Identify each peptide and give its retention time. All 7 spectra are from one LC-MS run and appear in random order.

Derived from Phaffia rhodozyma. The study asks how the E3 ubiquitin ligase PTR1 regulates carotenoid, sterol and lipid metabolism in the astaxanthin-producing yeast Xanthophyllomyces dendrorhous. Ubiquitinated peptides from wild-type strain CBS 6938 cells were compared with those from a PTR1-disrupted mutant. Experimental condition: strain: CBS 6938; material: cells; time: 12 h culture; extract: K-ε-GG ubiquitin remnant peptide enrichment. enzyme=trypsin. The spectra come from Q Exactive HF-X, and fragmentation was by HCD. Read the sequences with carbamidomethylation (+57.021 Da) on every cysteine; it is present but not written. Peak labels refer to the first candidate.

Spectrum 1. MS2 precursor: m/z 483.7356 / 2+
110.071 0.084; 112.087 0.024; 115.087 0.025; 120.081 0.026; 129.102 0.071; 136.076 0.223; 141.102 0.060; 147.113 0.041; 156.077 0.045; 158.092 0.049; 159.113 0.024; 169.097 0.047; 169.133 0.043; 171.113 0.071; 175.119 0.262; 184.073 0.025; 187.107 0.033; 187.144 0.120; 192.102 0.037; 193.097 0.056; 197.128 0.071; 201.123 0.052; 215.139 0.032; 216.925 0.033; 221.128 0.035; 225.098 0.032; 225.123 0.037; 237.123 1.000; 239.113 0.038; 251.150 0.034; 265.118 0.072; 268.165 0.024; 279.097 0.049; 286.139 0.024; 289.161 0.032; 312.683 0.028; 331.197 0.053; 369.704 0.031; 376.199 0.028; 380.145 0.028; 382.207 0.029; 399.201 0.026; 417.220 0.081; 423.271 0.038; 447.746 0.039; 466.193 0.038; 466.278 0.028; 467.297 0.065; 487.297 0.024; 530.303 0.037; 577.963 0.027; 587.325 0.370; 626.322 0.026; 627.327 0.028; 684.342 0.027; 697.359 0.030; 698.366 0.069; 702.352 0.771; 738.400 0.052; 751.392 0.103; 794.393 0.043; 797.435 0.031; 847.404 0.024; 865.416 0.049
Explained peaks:
- 175.119: y1
- 289.161: y2
- 417.220: y3
- 530.303: y4
- 587.325: y5
- 702.352: y6
- 865.416: y7
- 265.118: b2
- 380.145: b3
- 158.092: y1-NH3
- 684.342: y6-H2O
- 847.404: y7-H2O
- 237.123: a2
- 171.113: int(GL)
- 279.097: int(YD)
- 286.139: int(DGL)
- 112.087: imm R-NH3
- 136.076: imm Y
Call: TYDGLQNR
Match confidence: 99%
Not ruled out: none close
Retention time: 21.7 min

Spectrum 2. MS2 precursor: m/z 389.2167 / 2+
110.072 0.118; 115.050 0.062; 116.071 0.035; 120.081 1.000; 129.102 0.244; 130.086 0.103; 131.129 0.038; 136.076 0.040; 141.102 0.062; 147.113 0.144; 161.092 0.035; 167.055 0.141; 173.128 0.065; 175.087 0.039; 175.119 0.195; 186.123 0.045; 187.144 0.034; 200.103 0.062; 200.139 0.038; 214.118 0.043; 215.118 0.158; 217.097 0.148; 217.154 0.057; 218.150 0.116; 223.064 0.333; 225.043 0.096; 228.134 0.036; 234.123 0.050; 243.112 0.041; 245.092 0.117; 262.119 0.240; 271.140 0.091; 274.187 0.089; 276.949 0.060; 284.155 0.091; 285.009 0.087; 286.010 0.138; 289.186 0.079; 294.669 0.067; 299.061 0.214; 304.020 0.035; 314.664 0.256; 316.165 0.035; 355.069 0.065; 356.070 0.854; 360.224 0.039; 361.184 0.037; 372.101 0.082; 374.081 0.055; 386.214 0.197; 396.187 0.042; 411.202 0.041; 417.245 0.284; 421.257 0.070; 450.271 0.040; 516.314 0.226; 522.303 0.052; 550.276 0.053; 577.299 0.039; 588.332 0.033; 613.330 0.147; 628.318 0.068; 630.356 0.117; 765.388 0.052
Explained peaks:
- 147.113: y1
- 218.150: y2
- 289.186: y3
- 360.224: y4
- 417.245: y5
- 516.314: y6
- 630.356: y7
- 262.119: b2
- 361.184: b3
- 129.102: y1-H2O
- 130.086: y1-NH3
- 200.139: y2-H2O
- 613.330: y7-NH3
- 245.092: b2-NH3
- 234.123: a2
- 200.103: int(GAA)
- 214.118: int(AAA)
- 228.134: int(VGA)
- 271.140: int(NVG)
- 120.081: imm F
Call: FNVGAAAK
Match confidence: 99%
Not ruled out: none close
Retention time: 25.9 min

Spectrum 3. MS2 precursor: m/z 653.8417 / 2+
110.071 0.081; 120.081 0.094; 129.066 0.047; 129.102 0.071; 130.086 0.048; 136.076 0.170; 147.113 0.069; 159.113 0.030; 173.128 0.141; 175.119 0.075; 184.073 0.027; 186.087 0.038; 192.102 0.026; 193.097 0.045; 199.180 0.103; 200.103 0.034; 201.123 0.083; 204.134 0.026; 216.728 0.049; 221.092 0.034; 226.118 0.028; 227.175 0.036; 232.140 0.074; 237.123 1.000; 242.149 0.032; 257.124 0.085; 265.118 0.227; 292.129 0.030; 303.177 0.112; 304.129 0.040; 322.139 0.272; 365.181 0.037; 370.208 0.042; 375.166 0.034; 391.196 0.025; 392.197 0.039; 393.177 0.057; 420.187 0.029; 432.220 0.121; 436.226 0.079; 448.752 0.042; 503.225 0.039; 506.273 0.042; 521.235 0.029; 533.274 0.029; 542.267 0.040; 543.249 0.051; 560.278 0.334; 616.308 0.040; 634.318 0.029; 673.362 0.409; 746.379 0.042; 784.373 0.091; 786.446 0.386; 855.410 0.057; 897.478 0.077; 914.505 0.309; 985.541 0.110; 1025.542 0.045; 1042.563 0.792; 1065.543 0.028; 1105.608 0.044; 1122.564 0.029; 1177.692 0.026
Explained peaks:
- 175.119: y1
- 232.140: y2
- 303.177: y3
- 432.220: y4
- 560.278: y5
- 673.362: y6
- 786.446: y7
- 914.505: y8
- 985.541: y9
- 1042.563: y10
- 265.118: b2
- 322.139: b3
- 393.177: b4
- 521.235: b5
- 634.318: b6
- 542.267: y5-H2O
- 543.249: y5-NH3
- 897.478: y8-NH3
- 448.752: y8-H2O++
- 1025.542: y10-NH3
- 304.129: b3-H2O
- 375.166: b4-H2O
- 503.225: b5-H2O
- 616.308: b6-H2O
- 237.123: a2
- 365.181: a4
- 129.066: int(GA)
- 193.097: int(YG-CO)
- 199.180: int(LI-CO)
- 200.103: int(AQ)
- 221.092: int(YG)
- 227.175: int(LI)
- 242.149: int(QL)
- 257.124: int(GAQ)
- 292.129: int(YGA)
- 370.208: int(GAQL)
- 420.187: int(YGAQ)
- 136.076: imm Y
Call: TYGAQLIQEAGR
Match confidence: 99%
Not ruled out: none close
Another precursor seems to contribute: NAGPLAGQYNFR, 2+, precursor 654.33. Ions: b2 186.087, y6 784.373, y7 855.410, y9 1065.543, y10 1122.564
Retention time: 61.9 min

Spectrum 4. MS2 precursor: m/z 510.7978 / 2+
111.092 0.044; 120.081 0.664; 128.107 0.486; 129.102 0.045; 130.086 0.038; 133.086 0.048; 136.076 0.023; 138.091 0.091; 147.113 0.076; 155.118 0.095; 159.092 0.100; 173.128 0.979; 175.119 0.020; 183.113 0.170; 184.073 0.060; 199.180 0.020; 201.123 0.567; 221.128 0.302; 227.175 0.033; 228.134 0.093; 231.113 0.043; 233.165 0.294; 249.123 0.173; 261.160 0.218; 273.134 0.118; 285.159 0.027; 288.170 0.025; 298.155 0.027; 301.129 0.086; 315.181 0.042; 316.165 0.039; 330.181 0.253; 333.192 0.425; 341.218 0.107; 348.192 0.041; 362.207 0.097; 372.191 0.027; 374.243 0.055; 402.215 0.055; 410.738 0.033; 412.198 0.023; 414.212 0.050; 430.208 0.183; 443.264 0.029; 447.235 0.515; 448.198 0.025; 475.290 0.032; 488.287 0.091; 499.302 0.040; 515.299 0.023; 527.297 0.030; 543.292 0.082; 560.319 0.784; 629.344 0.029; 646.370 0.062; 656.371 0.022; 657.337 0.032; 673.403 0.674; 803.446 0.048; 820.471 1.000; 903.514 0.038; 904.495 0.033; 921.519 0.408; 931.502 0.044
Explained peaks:
- 147.113: y1
- 333.192: y2
- 447.235: y3
- 560.319: y4
- 673.403: y5
- 820.471: y6
- 410.738: y6++
- 921.519: y7
- 201.123: b2
- 348.192: b3
- 129.102: y1-H2O
- 130.086: y1-NH3
- 315.181: y2-H2O
- 316.165: y2-NH3
- 430.208: y3-NH3
- 543.292: y4-NH3
- 656.371: y5-NH3
- 803.446: y6-NH3
- 903.514: y7-H2O
- 904.495: y7-NH3
- 183.113: b2-H2O
- 330.181: b3-H2O
- 443.264: b4-H2O
- 173.128: a2
- 199.180: int(LL-CO)
- 221.128: int(TF-CO)
- 227.175: int(LL)
- 228.134: int(LN)
- 231.113: int(TF-H2O)
- 233.165: int(FL-CO)
- 249.123: int(TF)
- 261.160: int(FL)
- 273.134: int(NW-CO)
- 301.129: int(NW)
- 341.218: int(LLN)
- 362.207: int(TFL)
- 374.243: int(FLL)
- 414.212: int(LNW)
- 475.290: int(TFLL)
- 488.287: int(FLLN)
- 527.297: int(LLNW)
- 120.081: imm F
- 159.092: imm W
Call: VTFLLNWK
Match confidence: 99%
Not ruled out: none close
Retention time: 86.4 min

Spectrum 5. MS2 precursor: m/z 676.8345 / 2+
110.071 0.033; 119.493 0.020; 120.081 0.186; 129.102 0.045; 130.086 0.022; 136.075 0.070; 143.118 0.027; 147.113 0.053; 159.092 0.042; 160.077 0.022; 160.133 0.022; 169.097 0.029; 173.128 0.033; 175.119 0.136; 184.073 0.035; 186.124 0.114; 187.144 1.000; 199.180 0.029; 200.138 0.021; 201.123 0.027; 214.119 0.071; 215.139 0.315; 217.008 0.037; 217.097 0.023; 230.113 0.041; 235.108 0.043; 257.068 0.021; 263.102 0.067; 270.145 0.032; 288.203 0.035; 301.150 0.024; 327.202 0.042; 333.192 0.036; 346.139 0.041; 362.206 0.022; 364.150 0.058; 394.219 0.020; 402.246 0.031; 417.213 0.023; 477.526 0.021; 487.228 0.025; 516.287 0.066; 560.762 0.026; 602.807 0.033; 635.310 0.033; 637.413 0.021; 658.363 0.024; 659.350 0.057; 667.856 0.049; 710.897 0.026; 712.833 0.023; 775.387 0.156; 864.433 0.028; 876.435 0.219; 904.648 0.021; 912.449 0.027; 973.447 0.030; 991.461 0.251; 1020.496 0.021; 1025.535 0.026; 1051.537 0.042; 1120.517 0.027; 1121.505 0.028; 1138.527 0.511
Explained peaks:
- 175.119: y1
- 288.203: y2
- 402.246: y3
- 516.287: y4
- 775.387: y6
- 876.435: y7
- 991.461: y8
- 1138.527: y9
- 215.139: b2
- 362.206: b3
- 973.447: y8-H2O
- 487.228: y8-H2O++
- 1120.517: y9-H2O
- 1121.505: y9-NH3
- 560.762: y9-H2O++
- 187.144: a2
- 173.128: int(TV-CO)
- 201.123: int(TV)
- 235.108: int(FD-CO)
- 263.102: int(FD)
- 346.139: int(FDT-H2O)
- 364.150: int(FDT)
- 120.081: imm F
Call: TIFDTVCNNIR
Match confidence: 99%
Not ruled out: none close
Retention time: 78.3 min

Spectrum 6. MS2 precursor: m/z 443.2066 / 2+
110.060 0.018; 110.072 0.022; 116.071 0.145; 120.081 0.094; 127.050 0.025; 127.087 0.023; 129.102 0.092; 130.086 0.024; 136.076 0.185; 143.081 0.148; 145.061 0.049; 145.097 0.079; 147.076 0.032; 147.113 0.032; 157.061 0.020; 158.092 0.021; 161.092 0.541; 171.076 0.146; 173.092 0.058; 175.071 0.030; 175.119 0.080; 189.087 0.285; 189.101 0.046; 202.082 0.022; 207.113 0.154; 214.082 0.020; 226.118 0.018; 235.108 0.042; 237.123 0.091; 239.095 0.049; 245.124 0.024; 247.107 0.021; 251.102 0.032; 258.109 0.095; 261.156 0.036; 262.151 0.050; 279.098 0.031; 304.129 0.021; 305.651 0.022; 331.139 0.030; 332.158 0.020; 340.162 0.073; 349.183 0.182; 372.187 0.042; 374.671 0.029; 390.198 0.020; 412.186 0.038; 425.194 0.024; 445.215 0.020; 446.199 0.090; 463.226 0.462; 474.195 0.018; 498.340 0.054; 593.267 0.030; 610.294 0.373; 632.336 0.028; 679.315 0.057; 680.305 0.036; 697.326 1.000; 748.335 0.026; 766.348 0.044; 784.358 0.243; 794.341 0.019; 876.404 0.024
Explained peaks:
- 175.119: y1
- 262.151: y2
- 349.183: y3
- 463.226: y4
- 610.294: y5
- 305.651: y5++
- 697.326: y6
- 784.358: y7
- 189.087: b2
- 158.092: y1-NH3
- 245.124: y2-NH3
- 332.158: y3-NH3
- 445.215: y4-H2O
- 446.199: y4-NH3
- 593.267: y5-NH3
- 679.315: y6-H2O
- 680.305: y6-NH3
- 340.162: y6-H2O++
- 766.348: y7-H2O
- 171.076: b2-H2O
- 258.109: b3-H2O
- 161.092: a2
- 147.076: int(SS-CO)
- 157.061: int(SS-H2O)
- 175.071: int(SS)
- 202.082: int(NS)
- 207.113: int(SF-CO)
- 235.108: int(SF)
- 120.081: imm F
Call: TSSFNSSR
Match confidence: 99%
Not ruled out: none close
Retention time: 9.1 min

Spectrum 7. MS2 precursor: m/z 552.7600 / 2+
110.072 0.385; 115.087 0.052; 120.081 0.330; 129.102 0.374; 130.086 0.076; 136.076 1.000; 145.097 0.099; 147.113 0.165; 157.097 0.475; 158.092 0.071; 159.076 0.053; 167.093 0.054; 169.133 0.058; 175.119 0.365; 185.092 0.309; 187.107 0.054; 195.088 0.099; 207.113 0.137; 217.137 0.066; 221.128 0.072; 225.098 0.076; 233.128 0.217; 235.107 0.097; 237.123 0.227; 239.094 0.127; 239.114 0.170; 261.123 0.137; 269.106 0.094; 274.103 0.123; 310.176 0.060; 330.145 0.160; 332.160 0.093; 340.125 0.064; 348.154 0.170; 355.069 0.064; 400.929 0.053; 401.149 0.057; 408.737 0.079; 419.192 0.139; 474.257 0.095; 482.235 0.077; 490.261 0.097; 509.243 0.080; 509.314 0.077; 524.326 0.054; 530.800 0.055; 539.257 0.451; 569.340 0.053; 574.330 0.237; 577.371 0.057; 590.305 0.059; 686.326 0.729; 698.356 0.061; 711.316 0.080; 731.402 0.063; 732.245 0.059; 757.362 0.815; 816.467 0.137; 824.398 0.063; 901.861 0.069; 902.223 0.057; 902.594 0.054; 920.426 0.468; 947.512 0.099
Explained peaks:
- 175.119: y1
- 482.235: y4
- 539.257: y5
- 686.326: y6
- 757.362: y7
- 920.426: y8
- 509.243: y9++
- 185.092: b2
- 348.154: b3
- 419.192: b4
- 158.092: y1-NH3
- 330.145: b3-H2O
- 157.097: a2
- 207.113: int(YA-CO)
- 233.128: int(PY-CO)
- 235.107: int(YA)
- 261.123: int(PY)
- 332.160: int(PYA)
- 120.081: imm F
- 136.076: imm Y
Call: SPYAFGSGYR
Match confidence: 99%
Not ruled out: none close
Retention time: 50.5 min